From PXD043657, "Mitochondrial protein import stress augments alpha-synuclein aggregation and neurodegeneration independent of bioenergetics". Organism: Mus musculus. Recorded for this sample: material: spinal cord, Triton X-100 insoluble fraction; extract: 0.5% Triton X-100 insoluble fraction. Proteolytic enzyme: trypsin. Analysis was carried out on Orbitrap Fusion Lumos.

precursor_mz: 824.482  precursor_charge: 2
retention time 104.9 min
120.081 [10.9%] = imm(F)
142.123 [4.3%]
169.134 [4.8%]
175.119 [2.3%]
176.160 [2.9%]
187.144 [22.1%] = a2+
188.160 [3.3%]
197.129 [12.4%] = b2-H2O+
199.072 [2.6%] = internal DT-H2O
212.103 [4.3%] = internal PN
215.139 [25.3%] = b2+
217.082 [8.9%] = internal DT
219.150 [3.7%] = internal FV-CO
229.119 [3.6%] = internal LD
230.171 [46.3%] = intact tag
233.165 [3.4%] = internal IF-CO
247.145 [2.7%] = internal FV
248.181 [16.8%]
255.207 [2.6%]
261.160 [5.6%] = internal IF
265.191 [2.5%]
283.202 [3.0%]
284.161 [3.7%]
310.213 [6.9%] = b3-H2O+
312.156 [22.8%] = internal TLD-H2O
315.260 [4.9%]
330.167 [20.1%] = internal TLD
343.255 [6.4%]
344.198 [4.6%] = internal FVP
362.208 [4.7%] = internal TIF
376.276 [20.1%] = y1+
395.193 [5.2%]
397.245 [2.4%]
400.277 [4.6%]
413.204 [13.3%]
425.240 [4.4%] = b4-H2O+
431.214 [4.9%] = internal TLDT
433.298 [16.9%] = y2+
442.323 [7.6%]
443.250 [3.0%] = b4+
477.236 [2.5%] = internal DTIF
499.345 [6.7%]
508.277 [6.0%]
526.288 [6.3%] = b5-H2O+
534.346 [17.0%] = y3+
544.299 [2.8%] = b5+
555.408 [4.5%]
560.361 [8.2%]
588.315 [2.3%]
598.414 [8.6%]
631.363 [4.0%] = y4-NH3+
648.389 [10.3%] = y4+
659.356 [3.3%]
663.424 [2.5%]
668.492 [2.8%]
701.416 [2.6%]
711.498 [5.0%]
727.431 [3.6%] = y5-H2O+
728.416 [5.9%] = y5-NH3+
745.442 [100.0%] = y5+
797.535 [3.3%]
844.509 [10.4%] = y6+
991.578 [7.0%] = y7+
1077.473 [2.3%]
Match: LTLDTIFVPNTGK(tmt)
Match confidence: firm
Monoisotopic mass: 1646.9446 Da | Explained intensity: 74% | Bond coverage: 10 of 12 | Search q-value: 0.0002 | Precursor neutral mass: 1646.949 Da